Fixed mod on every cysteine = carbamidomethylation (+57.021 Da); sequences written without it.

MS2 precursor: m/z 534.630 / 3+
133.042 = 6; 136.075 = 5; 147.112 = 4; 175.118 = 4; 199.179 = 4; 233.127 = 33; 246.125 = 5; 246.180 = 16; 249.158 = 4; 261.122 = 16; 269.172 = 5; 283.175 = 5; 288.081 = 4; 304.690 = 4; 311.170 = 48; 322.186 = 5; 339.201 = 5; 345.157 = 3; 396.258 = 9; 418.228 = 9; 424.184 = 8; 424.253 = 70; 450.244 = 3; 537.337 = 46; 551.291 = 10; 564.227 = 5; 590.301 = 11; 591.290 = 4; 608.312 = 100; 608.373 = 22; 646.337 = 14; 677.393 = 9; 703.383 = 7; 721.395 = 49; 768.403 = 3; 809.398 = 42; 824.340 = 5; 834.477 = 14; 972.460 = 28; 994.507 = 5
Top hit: (+26)-VGQLLACLIGTQFR
Est. probability: 90%
Modifications: an acetaldehyde adduct on the N-terminus
Monoisotopic mass: 1600.8759 Da
Backbone bonds with an ion: 11 of 13
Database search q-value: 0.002
Organism: Mus musculus
Residues whose order the peaks leave open: V1-Q3
Fragment ions: 175.12 is y1, 322.19 is y2, 450.24 is y3, 551.29 is y4, 608.31 is y5, 721.40 is y6, 834.48 is y7, 994.51 is y8, 311.17 is b3, 424.25 is b4, 537.34 is b5, 608.37 is b6, 768.40 is b7, 590.30 is y5-H2O, 591.29 is y5-NH3, 703.38 is y6-H2O, 283.18 is a3, 396.26 is a4, 345.16 is int(LAC), 133.04 is imm. C(cam)

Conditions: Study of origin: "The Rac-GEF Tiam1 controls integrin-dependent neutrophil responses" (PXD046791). This one is from Mus musculus. Sample conditions: material: neutrophils; treatment: fMLP; bait GST-Rac1-G15A; extract: GST-Rac1-G15A pull-down, high-pH reversed-phase fractions. The digestion used trypsin. For these measurements the instrument was Orbitrap Fusion Lumos and fragmentation was done by HCD.